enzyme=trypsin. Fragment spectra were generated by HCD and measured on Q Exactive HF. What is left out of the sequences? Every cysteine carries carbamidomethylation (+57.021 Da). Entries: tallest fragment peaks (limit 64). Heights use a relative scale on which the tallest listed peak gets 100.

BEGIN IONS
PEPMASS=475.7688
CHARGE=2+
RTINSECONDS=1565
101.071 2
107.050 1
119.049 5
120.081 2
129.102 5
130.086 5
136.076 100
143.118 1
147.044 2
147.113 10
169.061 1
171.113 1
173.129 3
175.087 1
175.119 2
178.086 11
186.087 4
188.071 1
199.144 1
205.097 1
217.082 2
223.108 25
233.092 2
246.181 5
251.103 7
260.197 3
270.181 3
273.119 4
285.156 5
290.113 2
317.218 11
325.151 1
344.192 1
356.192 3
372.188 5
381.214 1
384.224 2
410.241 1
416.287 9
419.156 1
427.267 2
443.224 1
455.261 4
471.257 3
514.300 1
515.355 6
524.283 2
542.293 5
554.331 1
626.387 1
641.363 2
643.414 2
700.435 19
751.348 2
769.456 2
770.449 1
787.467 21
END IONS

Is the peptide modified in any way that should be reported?
No.

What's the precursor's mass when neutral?
The value is 949.523 Da, the product of (m/z − 1.00728) and 2.

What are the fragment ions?
147.113 is y1, 246.181 is y2, 317.218 is y3, 416.287 is y4, 515.355 is y5, 643.414 is y6, 700.435 is y7, 787.467 is y8, 251.103 is b2, 129.102 is y1-H2O, 130.086 is y1-NH3, 626.387 is y6-NH3, 769.456 is y8-H2O, 233.092 is b2-H2O, 290.113 is b3-H2O, 419.156 is b4-NH3, 223.108 is a2, 143.118 is int VA-CO, 171.113 is int VA, 186.087 is int GQ, 199.144 is int VV, 270.181 is int VVA, 273.119 is int SGQ, 285.156 is int GQV, 372.188 is int SGQV, 384.224 is int GQVV, 101.071 is immonium Q, 136.076 is immonium Y

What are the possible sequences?
1) YSGQVVAVK [firm]

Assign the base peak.
m/z 136.076 is immonium Y: the immonium ion of tyrosine.

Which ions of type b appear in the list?
b2.